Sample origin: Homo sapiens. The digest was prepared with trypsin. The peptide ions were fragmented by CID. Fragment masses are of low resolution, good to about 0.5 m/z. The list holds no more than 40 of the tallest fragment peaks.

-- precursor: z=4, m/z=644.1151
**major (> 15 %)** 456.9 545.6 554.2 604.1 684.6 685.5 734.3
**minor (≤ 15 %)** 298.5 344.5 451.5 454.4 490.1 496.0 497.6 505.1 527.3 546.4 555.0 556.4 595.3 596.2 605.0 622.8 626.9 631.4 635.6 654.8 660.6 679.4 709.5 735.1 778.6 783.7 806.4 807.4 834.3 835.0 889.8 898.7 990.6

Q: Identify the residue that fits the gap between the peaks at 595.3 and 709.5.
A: The gap is 114.2, which matches asparagine (N), residue mass 114.0.

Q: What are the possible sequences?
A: [TMTpro]-ITC[Carbamidomethyl]VETVVPEK[TMTpro]NPPPER, 0.99

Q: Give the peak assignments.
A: 456.9: y9+++, 554.2: b7++, 595.3: y5, 596.2: y5 M+1, 604.1: b8++, 635.6: y8++, 679.4: b3, 684.6: y9++, 709.5: y6, 734.3: y10++, 778.6: b4, 783.7: y11++, 834.3: y12++, 898.7: y13++

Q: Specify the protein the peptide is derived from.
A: Tyrosine-protein kinase BTK (BTK, Q06187), residues 61 to 77.